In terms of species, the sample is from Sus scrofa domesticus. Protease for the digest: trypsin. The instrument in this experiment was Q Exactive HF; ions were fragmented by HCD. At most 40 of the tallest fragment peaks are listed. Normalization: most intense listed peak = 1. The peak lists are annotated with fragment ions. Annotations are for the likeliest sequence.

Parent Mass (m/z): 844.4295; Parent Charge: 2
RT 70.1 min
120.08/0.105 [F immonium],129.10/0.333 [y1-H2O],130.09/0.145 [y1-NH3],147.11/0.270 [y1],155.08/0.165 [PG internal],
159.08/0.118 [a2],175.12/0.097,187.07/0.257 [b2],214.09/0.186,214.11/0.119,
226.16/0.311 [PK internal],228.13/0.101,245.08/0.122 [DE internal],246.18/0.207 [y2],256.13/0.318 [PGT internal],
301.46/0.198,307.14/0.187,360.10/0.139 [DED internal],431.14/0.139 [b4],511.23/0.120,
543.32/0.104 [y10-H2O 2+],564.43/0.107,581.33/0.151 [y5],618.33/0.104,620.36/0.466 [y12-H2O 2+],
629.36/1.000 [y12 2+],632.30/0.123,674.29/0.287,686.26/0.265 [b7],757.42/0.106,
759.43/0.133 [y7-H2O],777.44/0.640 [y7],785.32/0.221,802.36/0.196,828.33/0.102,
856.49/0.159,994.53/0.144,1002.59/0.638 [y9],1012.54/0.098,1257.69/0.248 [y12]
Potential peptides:
#1 ADEDPGTPKPVSFTVK	90%
Molecular formula: C75H118N18O26; Theoretical neutral mass: 1686.8465 Da; Error: -1.2 ppm; Explained intensity: 70%; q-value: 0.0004; Residues whose order the peaks leave open: A1-D2, E3-D4, P5-T7, P8-K9, P10-V11, S12-T14